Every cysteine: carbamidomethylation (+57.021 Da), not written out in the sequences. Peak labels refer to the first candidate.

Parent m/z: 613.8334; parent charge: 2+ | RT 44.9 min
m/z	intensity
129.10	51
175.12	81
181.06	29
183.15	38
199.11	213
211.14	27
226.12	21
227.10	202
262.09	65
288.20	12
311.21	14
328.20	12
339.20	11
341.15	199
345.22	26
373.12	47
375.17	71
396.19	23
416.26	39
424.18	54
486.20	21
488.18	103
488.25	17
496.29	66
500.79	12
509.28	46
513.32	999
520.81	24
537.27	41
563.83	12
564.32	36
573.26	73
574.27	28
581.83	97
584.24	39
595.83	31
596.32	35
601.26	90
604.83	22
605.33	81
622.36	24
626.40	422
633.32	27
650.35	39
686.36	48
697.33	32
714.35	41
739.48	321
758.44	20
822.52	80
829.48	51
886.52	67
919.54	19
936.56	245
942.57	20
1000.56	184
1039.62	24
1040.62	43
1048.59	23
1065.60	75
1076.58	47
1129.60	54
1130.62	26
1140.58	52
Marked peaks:
m/z 175.12: y1
m/z 288.20: y2
m/z 345.22: y3
m/z 416.26: y4
m/z 513.32: y5
m/z 626.40: y6
m/z 739.48: y7
m/z 886.52: y8
m/z 1000.56: y9
m/z 500.79: y9++
m/z 1129.60: y10
m/z 227.10: b2
m/z 341.15: b3
m/z 488.18: b4
m/z 601.26: b5
m/z 714.35: b6
m/z 328.20: y3-NH3
m/z 496.29: y5-NH3
m/z 822.52: y8-CH4SO
m/z 936.56: y9-CH4SO
m/z 424.18: b4-CH4SO
m/z 537.27: b5-CH4SO
m/z 584.24: b5-NH3
m/z 650.35: b6-CH4SO
m/z 697.33: b6-NH3
m/z 199.11: a2
m/z 581.83: prec-CH4SO++
m/z 604.83: prec-H2O++
m/z 605.33: prec-NH3++
m/z 183.15: internal LP-CO
m/z 211.14: internal LP
m/z 226.12: internal PAG
m/z 262.09: internal NM(+15.99)
m/z 339.20: internal LPAG
m/z 375.17: internal NM(+15.99)L
m/z 488.25: internal NM(+15.99)LL
Sequences that fit:
1. PENM(+15.99)LLPAGLR (confident)
Chemical formula: C53H91N15O16S | Precursor error: +2.7 ppm | Bonds covered: 10 of 10 | Protein match: Tropomodulin-4 (TMOD4, Q9NZQ9) | Residues: 40-50 | Measured neutral mass: 1225.652 Da

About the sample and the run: The biological material was derived from Homo sapiens. Ion dissociation was performed by HCD.